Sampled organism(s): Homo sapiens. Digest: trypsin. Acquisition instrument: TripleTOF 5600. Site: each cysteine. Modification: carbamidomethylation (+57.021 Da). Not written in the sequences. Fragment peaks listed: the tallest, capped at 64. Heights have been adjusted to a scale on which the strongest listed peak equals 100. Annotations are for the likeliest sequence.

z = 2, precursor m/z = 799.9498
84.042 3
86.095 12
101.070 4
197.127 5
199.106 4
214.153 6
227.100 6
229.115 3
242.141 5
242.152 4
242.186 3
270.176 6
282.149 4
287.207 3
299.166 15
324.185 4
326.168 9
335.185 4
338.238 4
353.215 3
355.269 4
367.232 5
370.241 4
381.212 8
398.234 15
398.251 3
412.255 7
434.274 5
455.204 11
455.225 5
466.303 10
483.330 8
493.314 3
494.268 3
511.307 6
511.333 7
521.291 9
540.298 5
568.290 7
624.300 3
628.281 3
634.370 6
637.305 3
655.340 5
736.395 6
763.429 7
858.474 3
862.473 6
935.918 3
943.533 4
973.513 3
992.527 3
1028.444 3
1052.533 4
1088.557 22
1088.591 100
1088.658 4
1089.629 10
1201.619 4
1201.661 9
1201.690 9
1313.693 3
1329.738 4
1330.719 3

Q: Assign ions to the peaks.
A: 521.291: y5, 634.370: y6 +L, 763.429: y7 +E, 862.473: y8 +V, 1088.591: y10 +PE, 1201.661: y11 +L, 1329.738: y12 +Q, 398.234: b4, 511.333: b5 +L, 973.513: y9-H2O, 381.212: b4-NH3, 493.314: b5-H2O, 242.186: a3, 370.241: a4, 483.330: a5, 326.168: internal PEV, 412.255: internal GIQL, 86.095: L/I immonium, 101.070: Q immonium

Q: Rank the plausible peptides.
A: VGIQLPEVELSVSTK (confidence 99%)

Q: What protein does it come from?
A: Neuroblast differentiation-associated protein AHNAK (AHNAK, Q09666), residues 5874 to 5888.

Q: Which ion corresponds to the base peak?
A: mz=1088.591; ion=y10; description=the last 10 residues (PEVELSVSTK), charge 1+